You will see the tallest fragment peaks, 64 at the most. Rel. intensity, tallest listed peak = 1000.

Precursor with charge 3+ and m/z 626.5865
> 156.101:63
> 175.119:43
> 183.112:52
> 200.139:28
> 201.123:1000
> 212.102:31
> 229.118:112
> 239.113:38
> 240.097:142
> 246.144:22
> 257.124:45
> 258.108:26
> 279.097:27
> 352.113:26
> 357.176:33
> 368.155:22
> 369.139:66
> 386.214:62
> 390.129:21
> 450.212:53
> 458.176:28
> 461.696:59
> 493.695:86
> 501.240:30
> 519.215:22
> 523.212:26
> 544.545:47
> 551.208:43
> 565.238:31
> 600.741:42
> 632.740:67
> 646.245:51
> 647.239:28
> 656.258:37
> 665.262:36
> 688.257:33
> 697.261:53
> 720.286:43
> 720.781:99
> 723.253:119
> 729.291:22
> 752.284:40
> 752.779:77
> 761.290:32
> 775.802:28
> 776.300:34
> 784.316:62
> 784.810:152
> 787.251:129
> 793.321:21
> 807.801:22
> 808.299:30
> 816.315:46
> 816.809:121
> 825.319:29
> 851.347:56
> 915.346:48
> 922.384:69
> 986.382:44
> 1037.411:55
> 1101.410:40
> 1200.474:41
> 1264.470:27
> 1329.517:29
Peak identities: 175.119 -> y1 +R, 450.212 -> y3 +QM[+15.9949], 565.238 -> y4 +D, 787.251 -> y5 +C[+119.0041], 915.346 -> y6 +K, 458.176 -> y6²⁺, 986.382 -> y7 +A, 493.695 -> y7²⁺, 1101.410 -> y8 +D, 551.208 -> y8²⁺, 1264.470 -> y9 +Y, 632.740 -> y9²⁺, 697.261 -> y10²⁺ +E, 761.290 -> y11²⁺ +Q, 825.319 -> y12²⁺ +Q, 229.118 -> b2 +DI, 357.176 -> b3 +Q, 386.214 -> y3-CH4SO, 501.240 -> y4-CH4SO, 723.253 -> y5-CH4SO, 851.347 -> y6-CH4SO, 922.384 -> y7-CH4SO, 461.696 -> y7-CH4SO²⁺, 1037.411 -> y8-CH4SO, 1200.474 -> y9-CH4SO, 600.741 -> y9-CH4SO²⁺, 1329.517 -> y10-CH4SO, 665.262 -> y10-CH4SO²⁺, 688.257 -> y10-H2O²⁺, 729.291 -> y11-CH4SO²⁺, 752.284 -> y11-H2O²⁺, 752.779 -> y11-NH3²⁺, 793.321 -> y12-CH4SO²⁺, 816.315 -> y12-H2O²⁺, 816.809 -> y12-NH3²⁺, 201.123 -> a2, 200.139 -> AK internal, 240.097 -> QE-H2O internal, 257.124 -> QQ internal, 258.108 -> QE internal, 279.097 -> YD internal
Peptide matches:
1. DIQQEYDAKC[+119.0041]DQM[+15.9949]R (prob. 90%)
Calculated monoisotopic mass: 1876.7390 Da
Error: -0.7 ppm
Backbone bonds with an ion: 11 of 13
Measured neutral mass: 1876.738 Da
Order taken from the database: D1-I2, Q12-M13

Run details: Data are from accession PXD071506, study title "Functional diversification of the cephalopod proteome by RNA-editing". Species listed for the study: Homo sapiens and Doryteuthis pealeii. Digestion enzyme: trypsin. Fragmentation by HCD; spectra measured on Orbitrap Exploris 480.